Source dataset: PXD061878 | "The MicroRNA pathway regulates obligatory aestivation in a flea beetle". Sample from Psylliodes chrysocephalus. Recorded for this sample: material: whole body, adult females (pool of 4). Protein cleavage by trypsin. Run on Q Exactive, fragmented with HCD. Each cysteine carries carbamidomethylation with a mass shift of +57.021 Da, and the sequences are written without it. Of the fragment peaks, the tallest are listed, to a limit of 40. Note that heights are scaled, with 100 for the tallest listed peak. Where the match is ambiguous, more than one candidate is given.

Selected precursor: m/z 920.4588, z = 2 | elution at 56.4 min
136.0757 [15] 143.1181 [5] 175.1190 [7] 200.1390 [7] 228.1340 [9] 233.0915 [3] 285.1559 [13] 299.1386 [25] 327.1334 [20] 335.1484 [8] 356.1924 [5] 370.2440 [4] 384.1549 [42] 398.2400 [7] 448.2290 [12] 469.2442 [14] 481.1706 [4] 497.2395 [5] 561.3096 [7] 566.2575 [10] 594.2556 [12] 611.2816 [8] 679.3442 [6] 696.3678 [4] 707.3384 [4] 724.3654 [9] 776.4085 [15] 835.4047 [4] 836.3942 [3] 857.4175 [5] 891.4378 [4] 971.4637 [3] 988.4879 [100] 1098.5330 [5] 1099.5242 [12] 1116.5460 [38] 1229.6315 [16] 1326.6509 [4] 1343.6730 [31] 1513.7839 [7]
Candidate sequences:
1) YYGINIQPDNTIICR | 0.99
Mods: only the fixed ones; Calculated monoisotopic mass: 1838.8985 Da; Precursor mass error: +2.5 ppm; Intensity explained: 91%; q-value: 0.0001; Protein: 1,4-alpha-glucan branching enzyme (PSYICH_LOCUS12677, A0A9P0GJT3); Location: 65-79; Species: Psylliodes chrysocephalus; Precursor neutral mass: 1838.903 Da
Assignments: y8 (988.4879), b3 (384.1549), y9 (1116.5460), y11 (1343.6730), a2 (299.1386), b2 (327.1334), y10 (1229.6315), y6 (776.4085), imm. Y (136.0757), a4 (469.2442), internal-GIN (285.1559), y9-NH3 (1099.5242), y3 (448.2290), b5-NH3 (594.2556), b6 (724.3654), internal-IN (228.1340), b5 (611.2816), y2 (335.1484), internal-IN-CO (200.1390), y13 (1513.7839), y1 (175.1190), internal-GINI (398.2400), internal-NIQ (356.1924), b4 (497.2395), y9-H2O (1098.5330), b6-NH3 (707.3384), a6 (696.3678), y7 (891.4378), b7-NH3 (835.4047), y11-NH3 (1326.6509), y8-NH3 (971.4637)